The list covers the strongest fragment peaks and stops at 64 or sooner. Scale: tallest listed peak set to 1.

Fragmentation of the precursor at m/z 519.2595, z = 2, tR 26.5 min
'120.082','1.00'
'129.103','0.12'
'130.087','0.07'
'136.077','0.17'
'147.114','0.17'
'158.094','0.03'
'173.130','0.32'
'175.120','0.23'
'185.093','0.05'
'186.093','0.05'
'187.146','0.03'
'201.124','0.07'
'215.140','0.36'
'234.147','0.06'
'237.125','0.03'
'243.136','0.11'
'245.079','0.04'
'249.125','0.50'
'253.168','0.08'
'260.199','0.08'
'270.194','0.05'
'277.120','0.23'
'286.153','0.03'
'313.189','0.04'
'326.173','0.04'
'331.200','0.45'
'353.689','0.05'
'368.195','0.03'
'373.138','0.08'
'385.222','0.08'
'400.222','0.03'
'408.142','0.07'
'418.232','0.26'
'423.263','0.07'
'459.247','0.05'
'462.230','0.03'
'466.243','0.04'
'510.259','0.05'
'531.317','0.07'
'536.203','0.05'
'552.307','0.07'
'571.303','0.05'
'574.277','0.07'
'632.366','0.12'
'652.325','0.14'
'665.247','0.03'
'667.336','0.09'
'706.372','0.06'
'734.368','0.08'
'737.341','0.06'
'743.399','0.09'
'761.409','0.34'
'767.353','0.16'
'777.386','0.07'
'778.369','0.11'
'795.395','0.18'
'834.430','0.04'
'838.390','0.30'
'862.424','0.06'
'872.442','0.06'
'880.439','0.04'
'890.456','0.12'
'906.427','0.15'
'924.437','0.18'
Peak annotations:
147.114: y(1)
260.199: y(2)
423.263: y(3)
552.307: y(4)
667.336: y(5)
795.395: y(6)
924.437: y(7)
243.136: b(2)
129.103: y(1)-H2O
130.087: y(1)-NH3
777.386: y(6)-H2O
778.369: y(6)-NH3
906.427: y(7)-H2O
215.140: a(2)
510.259: precursor-H2O++
373.138: internal EQD
408.142: internal DEY
536.203: internal QDEY
136.077: imm. Y
Plausible peptides:
  LEQDEYIK: confident, 99%
Modified residues: none; Chemical formula: C46H72N10O17; Calculated monoisotopic mass: 1036.5077 Da; Cleavages seen: 7 of 7; Source protein: Unconventional myosin-Va isoform X1 (LOC113499869, A0A7E5W6V9); Protein's organism: Trichoplusia ni

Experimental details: Sample organism: Trichoplusia ni. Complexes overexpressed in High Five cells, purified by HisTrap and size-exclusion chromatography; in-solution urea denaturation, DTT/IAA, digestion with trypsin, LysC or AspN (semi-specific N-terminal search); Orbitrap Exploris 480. The sample: strain: High Five cells; material: purified recombinant human UBR4/KCMF1/CALM1 complex with copurified insect proteins; extract: HisTrap affinity and size-exclusion purification. For digestion, trypsin was used. Setup: Orbitrap Exploris 480, HCD.